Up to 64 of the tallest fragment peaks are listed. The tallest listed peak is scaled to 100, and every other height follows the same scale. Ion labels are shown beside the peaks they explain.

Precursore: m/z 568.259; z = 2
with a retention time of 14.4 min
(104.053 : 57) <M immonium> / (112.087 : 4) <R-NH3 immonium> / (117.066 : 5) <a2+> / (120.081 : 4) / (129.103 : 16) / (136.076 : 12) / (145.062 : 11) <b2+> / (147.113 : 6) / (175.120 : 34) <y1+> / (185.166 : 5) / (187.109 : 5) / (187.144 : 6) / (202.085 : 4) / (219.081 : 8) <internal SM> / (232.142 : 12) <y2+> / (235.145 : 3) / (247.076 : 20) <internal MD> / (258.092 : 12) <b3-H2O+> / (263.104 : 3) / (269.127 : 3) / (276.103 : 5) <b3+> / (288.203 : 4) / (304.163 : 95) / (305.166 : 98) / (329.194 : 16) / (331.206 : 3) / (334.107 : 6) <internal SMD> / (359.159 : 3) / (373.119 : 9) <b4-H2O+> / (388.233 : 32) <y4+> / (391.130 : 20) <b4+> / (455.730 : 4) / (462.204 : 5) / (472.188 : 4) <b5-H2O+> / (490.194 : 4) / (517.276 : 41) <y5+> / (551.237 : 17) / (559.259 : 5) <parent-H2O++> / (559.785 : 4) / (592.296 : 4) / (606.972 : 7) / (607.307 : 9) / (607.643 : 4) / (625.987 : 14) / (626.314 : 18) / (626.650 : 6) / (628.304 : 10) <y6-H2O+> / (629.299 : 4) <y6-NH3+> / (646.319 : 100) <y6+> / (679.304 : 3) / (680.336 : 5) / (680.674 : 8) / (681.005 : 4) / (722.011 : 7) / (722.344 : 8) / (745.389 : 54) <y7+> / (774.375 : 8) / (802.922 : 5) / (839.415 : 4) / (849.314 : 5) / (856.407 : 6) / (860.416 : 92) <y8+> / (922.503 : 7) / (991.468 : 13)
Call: GSMDVEEGVGR
P(correct): 0.99
PTMs: none
Formula: C44H74N14O19S
Bonds covered: 8 of 10
Source protein: Leucine-binding protein domain-containing protein (C3Y92_09270, A0A4P6HQ90)
Neutral mass: 1134.503 Da
Order not fixed by the main ion series: G1-S2, G8-V9

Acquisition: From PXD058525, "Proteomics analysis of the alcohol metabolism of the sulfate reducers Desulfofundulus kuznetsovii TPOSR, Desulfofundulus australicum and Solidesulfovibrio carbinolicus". Experimental condition: material: cells; genotype: wild type; treatment: electron donor: ethanol; dose: 20 mM; medium: sulfate basal medium with cobalt and vitamin B12; time: mid-exponential phase. Digestion enzyme: trypsin. The instrument was Orbitrap Exploris 480, and the fragmentation method was HCD.